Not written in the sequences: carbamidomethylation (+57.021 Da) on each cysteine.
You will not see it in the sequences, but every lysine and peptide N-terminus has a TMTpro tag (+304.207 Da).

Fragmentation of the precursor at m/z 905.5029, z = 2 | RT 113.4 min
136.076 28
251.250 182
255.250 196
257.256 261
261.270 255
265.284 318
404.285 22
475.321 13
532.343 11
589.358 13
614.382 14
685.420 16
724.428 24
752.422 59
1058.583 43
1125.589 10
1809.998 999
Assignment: VAGGYPFEAYK (strong, 90%)
Chemical formula: C74[13C]14H130N14[15N]4O22; Calculated monoisotopic mass: 1808.9958 Da; Precursor error: -2.5 ppm; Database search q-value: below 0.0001; Observed mass: 1808.991 Da; Order taken from the database: P6-E8, Y10-K11
Fragment matches: y2 614.38; y3 685.42; y6 1058.58; b1 404.29; b2 475.32; b3 532.34; b4 589.36; b5 752.42; b8 1125.59; a5 724.43; precursor 1810.00; immonium Y 136.08

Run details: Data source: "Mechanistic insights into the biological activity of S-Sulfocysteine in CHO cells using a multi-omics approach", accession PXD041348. Species of origin: Cricetulus griseus. Experimental condition: run type: fraction series; strain: CHO-K1 GS; material: cells; extract: tryptic peptides, high pH reversed-phase fraction; fraction: fraction 3. The peptides come from proteins digested with trypsin. Note that the instrument was timsTOF Pro.